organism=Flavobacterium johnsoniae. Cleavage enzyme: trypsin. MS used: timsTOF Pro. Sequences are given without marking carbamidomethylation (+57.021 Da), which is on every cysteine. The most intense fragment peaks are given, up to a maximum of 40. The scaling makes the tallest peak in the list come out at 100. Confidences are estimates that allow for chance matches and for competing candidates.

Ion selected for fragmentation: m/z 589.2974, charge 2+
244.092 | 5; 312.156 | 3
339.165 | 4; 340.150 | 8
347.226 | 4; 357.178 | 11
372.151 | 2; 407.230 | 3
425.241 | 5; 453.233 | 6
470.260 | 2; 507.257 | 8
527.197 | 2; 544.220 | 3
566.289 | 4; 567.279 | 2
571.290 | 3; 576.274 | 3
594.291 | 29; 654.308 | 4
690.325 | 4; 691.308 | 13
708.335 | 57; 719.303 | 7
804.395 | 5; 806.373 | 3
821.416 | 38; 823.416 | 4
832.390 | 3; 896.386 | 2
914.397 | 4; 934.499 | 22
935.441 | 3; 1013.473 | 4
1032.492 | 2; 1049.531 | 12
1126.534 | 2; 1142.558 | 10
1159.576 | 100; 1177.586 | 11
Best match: QDLLNSCTVK
Confidence in the match: secure
Mods: only the fixed ones
Formula: C48H84N14O18S
Calculated mass: 1176.5809 Da
Error: -0.5 ppm
Bonds covered: 7 of 9
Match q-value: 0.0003
Neutral mass: 1176.580 Da
Specificity: one end was not made by the enzyme
Order not shown by the fragments: T8-K10
Labelled peaks:
244.092	b2
339.165	b3-18
340.150	b3-17
347.226	y3
357.178	b3
453.233	b4-17
470.260	b4
507.257	y4
566.289	b5-18
567.279	b5-17
576.274	y5-18
594.291	y5
654.308	b6-17
690.325	y6-18
691.308	y6-17
708.335	y6
804.395	y7-17
821.416	y7
914.397	b8-18
934.499	y8
1013.473	b9-18
1032.492	y9-17
1049.531	y9
1177.586	precursor